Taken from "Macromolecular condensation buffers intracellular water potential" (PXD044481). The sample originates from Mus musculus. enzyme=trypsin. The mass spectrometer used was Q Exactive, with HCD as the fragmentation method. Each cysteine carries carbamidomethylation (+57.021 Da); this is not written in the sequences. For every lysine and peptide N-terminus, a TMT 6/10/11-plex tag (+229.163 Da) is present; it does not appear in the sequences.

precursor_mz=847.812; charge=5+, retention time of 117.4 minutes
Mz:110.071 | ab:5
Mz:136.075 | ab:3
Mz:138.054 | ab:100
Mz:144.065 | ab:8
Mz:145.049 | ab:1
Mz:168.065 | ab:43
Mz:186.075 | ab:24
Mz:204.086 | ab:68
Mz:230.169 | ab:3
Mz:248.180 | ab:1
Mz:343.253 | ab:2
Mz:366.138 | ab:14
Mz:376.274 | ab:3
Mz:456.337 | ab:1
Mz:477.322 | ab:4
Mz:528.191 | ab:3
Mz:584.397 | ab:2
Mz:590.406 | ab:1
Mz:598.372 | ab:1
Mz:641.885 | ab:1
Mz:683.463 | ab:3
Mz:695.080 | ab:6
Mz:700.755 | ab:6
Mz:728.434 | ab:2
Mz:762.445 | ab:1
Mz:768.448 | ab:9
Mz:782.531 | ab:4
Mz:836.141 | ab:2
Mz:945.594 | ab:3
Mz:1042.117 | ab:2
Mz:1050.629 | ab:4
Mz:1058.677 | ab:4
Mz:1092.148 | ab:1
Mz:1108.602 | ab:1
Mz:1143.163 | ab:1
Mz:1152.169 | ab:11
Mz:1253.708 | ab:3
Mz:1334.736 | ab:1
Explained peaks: 110.071 imm. H, 136.075 imm. Y, 138.054 HexNAc fragment, 144.065 HexNAc fragment, 168.065 HexNAc-2H2O, 186.075 HexNAc-H2O, 204.086 HexNAc, 230.169 intact tag, 343.253 b1, 366.138 HexHexNAc, 376.274 y1, 456.337 b2, 477.322 y2, 528.191 Hex2HexNAc, 584.397 b3, 590.406 y3, 598.372 b8^2, 641.885 b9^2, 683.463 b4, 700.755 Y0^3, 768.448 Y1^3, 782.531 b5, 836.141 Y2^3, 945.594 b6, 1050.629 Y0^2, 1058.677 b7, 1152.169 Y1^2, 1253.708 Y2^2, 1334.736 Y3^2
First choice: LLQVVYLHSNNITK plus an N-glycan near 2134 Da; its composition is open, taking the precursor as the M+1 isotope peak (prob. 0.90)
Precursor neutral mass: 4234.024 Da